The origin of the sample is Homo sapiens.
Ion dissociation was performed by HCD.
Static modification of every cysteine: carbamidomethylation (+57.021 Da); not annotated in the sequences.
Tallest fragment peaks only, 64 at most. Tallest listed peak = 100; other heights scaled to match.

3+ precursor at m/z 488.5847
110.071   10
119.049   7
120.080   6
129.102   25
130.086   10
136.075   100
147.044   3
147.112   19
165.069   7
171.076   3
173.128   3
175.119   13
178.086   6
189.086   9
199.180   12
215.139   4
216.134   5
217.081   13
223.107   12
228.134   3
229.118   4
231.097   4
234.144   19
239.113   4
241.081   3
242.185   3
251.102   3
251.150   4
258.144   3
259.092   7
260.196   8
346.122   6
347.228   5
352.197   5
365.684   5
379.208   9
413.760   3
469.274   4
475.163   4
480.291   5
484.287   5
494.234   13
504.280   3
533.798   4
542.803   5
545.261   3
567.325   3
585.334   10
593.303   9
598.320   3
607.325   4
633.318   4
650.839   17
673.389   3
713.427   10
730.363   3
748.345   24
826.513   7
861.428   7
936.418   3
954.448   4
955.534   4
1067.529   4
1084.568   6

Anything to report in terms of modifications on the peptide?
None to report.

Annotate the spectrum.
147.112: y1 +K; 234.144: y2 +S; 347.228: y3 +I; 484.287: y4 +H; 585.334: y5 +T; 713.427: y6 +K; 826.513: y7 +L; 413.760: y7^2; 542.803: y9^2 +EE; 607.325: y10^2 +E; 650.839: y11^2 +S; 251.102: b2 +YS; 129.102: y1-H2O; 130.086: y1-NH3; 216.134: y2-H2O; 567.325: y5-H2O; 469.274: y8-H2O^2; 533.798: y9-H2O^2; 598.320: y10-H2O^2; 223.107: a2; 189.086: internal SE-CO; 217.081: internal SE; 231.097: internal EE-CO; 239.113: internal TH; 241.081: internal EE-H2O; 242.185: internal LK; 251.150: internal HI; 259.092: internal EE; 346.122: internal SEE; 352.197: internal THI; 475.163: internal SEEE; 480.291: internal LKTH; 110.071: Imm-H; 136.075: Imm-Y

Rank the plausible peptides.
- YSEEELKTHISK, firm

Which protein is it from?
X-ray repair cross-complementing protein 6 (XRCC6, P12956), residues 559 to 570.

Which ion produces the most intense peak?
The peak at m/z 136.075 comes from Imm-Y, that is, the immonium ion of tyrosine.

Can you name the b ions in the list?
b2.